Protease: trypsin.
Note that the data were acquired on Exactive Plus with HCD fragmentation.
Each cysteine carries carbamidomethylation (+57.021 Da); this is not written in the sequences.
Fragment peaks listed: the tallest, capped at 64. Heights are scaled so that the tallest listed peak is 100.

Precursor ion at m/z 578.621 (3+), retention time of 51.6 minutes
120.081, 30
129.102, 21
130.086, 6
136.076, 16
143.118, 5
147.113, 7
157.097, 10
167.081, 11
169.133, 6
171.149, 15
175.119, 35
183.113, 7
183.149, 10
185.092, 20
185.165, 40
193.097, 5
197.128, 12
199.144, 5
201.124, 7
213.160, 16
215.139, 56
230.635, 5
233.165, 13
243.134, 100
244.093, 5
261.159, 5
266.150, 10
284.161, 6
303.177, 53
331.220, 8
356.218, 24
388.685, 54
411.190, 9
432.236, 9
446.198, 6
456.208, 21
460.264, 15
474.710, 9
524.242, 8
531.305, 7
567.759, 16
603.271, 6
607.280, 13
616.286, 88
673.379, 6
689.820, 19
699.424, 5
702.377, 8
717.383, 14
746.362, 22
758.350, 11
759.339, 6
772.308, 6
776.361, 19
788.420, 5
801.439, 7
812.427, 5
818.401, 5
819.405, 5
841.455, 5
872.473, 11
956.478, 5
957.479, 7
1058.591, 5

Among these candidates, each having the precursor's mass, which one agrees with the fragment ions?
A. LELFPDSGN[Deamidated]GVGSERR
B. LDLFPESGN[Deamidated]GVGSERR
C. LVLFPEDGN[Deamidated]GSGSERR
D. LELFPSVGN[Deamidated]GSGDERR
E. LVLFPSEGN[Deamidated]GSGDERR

D fits best.

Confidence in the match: 0.99
Ion assignments: 120.08 [imm(F)], 129.10 [internal VG-CO], 157.10 [internal VG], 167.08 [internal PS-H2O], 175.12 [y1], 185.09 [internal PS], 215.14 [a2], 230.64 [y3^2], 233.17 [internal LF-CO], 243.13 [b2], 261.16 [internal LF], 266.15 [internal PSV-H2O], 284.16 [internal PSV], 331.22 [y2], 356.22 [b3], 388.69 [y7^2], 446.20 [y8^2], 456.21 [internal PSVGN[Deamidated]], 460.26 [y3], 474.71 [y9^2], 524.24 [y10^2], 567.76 [y11^2], 607.28 [y12-H2O^2], 616.29 [y12^2], 689.82 [y13^2], 746.36 [y14^2], 758.35 [y7-H2O], 759.34 [y7-NH3], 776.36 [y7]